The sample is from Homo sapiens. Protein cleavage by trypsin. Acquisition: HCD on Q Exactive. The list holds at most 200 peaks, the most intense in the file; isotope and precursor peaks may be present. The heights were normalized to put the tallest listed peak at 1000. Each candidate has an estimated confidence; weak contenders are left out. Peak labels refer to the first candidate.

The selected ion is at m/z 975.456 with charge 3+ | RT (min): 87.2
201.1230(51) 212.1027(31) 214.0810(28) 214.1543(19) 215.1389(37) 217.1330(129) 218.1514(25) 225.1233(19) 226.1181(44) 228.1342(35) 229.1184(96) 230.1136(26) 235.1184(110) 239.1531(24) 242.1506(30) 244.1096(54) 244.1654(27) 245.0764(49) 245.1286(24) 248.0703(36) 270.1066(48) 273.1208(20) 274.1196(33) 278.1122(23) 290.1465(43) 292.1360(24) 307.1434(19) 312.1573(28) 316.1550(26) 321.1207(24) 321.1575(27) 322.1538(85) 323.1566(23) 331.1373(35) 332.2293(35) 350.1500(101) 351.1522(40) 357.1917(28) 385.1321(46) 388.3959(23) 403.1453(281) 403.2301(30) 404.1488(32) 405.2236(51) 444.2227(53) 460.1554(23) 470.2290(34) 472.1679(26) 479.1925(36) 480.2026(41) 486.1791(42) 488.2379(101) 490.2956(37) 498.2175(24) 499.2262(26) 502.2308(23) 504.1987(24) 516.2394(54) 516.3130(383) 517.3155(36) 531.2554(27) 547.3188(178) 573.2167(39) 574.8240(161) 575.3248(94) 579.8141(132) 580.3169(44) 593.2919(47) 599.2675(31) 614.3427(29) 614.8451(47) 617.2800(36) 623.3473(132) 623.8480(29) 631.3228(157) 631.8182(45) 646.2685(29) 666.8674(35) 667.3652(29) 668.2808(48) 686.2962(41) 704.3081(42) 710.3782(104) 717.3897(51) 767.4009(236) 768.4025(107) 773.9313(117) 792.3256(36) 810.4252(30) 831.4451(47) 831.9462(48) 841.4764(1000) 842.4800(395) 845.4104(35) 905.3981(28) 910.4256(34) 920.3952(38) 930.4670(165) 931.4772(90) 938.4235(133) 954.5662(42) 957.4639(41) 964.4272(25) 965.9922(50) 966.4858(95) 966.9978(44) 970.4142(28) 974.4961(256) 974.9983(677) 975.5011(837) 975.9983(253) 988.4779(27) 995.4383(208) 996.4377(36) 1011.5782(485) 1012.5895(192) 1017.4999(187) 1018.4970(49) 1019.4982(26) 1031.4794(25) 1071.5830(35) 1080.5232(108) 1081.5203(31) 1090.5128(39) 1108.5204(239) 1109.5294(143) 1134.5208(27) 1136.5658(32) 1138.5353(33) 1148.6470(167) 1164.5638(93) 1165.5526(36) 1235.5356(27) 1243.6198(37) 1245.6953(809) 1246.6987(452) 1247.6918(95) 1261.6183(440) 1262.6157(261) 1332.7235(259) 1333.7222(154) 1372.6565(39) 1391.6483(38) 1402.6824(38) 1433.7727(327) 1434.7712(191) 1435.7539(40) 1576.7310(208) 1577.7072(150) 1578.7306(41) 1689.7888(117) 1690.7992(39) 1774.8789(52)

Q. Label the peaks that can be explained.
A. 332.2293 is y3 | 490.2956 is y5 | 547.3188 is y6 | 710.3782 is y7 | 767.4009 is y8 | 930.4670 is y9 | 1017.4999 is y10 | 1164.5638 is y11 | 1261.6183 is y12 | 1576.7310 is y15 | 1689.7888 is y16 | 845.4104 is y16++ | 357.1917 is b3 | 444.2227 is b4 | 1235.5356 is b11 | 1243.6198 is y12-H2O | 1372.6565 is y13-H2O | 273.1208 is internal-GGTG | 278.1122 is internal-GYG | 331.1373 is internal-GWS | 502.2308 is internal-WSLD | 768.4025 is y8 iso1 | 931.4772 is y9 iso1 | 1018.4970 is y10 iso1 | 1019.4982 is y10 iso2 | 1262.6157 is y12 iso1 | 1690.7992 is y16 iso1

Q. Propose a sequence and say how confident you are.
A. IGWSLDSC[+57.0215]STQLGEEPFSYGYGGTGKK (99%)
Probably mixed in: GTEDITSPHGIPLDLLDR [z=2] - 290.1465 is y2 | 403.1453 is b4 | 403.2301 is y3 | 516.3130 is y4 | 617.2800 is b6 | 704.3081 is b7 | 841.4764 is y7 | 938.4235 is b9 | 954.5662 is y8 | 995.4383 is b10 | 1011.5782 is y9 | 1108.5204 is b11 | 1148.6470 is y10 | 1245.6953 is y11 | 1332.7235 is y12 | 1433.7727 is y13 | 1774.8789 is b17